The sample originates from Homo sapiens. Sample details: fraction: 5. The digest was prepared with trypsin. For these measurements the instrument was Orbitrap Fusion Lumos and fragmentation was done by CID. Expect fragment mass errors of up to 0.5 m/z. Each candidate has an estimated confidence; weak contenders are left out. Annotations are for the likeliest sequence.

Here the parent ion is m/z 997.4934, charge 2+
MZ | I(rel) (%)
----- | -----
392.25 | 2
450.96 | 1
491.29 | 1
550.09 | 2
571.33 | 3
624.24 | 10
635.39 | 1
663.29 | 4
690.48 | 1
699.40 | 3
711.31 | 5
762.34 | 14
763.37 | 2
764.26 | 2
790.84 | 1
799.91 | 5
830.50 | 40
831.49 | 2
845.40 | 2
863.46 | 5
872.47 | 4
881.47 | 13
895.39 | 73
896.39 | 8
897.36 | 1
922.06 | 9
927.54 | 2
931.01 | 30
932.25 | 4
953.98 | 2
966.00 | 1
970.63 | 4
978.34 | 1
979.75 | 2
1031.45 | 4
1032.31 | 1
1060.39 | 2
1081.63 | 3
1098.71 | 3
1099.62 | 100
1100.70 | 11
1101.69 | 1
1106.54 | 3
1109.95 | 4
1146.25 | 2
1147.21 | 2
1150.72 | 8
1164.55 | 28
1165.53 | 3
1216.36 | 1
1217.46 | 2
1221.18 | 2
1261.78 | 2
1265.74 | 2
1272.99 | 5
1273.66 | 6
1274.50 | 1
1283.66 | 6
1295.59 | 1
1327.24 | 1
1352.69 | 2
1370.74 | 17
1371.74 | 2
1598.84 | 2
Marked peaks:
b8	1099.62
y8	895.39
b5	830.50
y11	1164.55
b11	1370.74
b8 isotope	1100.70
y5	624.24
y8 isotope	896.39
b10	1283.66
y6	711.31
a7	970.63
y11 isotope	1165.53
b4	699.40
b3	571.33
b8-H2O	1081.63
b11 isotope	1371.74
b5 isotope	831.49
b6	927.54
b13	1598.84
Leading candidate: [+229.1629]-ILDQMPATPSSPMYVD (high)
Mods: a TMT 6/10/11-plex tag on the N-terminus
Calculated monoisotopic mass: 1992.9739 Da
Error: -0.8 ppm
Protein: Dual specificity mitogen-activated protein kinase kinase 4 (MAP2K4, P45985)
Taxon: Homo sapiens
Measured neutral mass: 1992.972 Da